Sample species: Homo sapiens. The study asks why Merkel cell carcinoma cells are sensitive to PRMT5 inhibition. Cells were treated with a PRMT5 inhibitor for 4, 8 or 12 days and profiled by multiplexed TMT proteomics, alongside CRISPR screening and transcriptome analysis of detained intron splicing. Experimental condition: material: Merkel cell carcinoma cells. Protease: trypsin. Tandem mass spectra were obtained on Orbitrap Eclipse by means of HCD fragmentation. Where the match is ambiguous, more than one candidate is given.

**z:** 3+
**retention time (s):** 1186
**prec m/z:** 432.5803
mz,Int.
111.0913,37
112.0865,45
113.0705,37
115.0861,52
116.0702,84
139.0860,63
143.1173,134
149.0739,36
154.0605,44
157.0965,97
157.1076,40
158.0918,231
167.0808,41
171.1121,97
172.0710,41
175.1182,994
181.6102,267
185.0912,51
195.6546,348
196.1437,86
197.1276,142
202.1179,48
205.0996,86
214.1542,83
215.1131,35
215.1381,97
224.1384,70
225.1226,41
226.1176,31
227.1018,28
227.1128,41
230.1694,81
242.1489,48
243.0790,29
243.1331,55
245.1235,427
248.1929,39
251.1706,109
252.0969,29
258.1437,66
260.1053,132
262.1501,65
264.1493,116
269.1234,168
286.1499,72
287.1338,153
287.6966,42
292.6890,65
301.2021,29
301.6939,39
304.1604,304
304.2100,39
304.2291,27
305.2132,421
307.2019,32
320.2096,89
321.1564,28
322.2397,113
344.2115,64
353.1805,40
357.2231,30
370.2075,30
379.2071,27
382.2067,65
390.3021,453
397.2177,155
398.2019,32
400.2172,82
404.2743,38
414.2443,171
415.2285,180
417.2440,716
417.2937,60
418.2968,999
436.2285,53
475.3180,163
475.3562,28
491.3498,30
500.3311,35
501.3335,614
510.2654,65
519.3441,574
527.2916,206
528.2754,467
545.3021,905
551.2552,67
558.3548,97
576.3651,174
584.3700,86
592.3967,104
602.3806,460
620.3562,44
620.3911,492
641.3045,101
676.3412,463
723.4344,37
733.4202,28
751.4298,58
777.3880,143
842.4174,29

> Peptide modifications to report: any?
Yes. What should be reported: a TMTpro tag on the N-terminus.

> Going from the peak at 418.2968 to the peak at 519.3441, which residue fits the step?
Taking the difference yields 101.0473, in agreement with threonine (T), residue mass 101.0477.

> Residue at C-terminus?
Arginine, R.

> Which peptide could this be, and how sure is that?
1. [+304.2071]-ITTMQLER 99%

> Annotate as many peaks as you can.
418.2968 [b1]; 175.1182 [y1]; 545.3021 [y4]; 417.2440 [y3]; 501.3335 [b2-H2O]; 519.3441 [b2]; 620.3911 [b3]; 528.2754 [y4-NH3]; 676.3412 [y5]; 602.3806 [b3-H2O]; 390.3021 [a1]; 305.2132 [tag ion]; 304.1604 [y2]; 158.0918 [y1-NH3]; 527.2916 [y4-H2O]; 287.1338 [y2-NH3]; 777.3880 [y6]; 260.1053 [internal-MQ]; 264.1493 [y4-H2O^2+]; 592.3967 [a3]; 215.1381 [internal-LE-CO]; 214.1542 [internal-QL-CO]; 400.2172 [y3-NH3]; 286.1499 [y2-H2O]; 751.4298 [b4]; 243.1331 [internal-LE]; 242.1489 [internal-QL]; 112.0865 [R-NH3 immonium]; 225.1226 [internal-LE-H2O]; 157.1076 [y1-H2O]; 723.4344 [a4]; 226.1176 [y5^3+]; 491.3498 [a2]; 733.4202 [b4-H2O]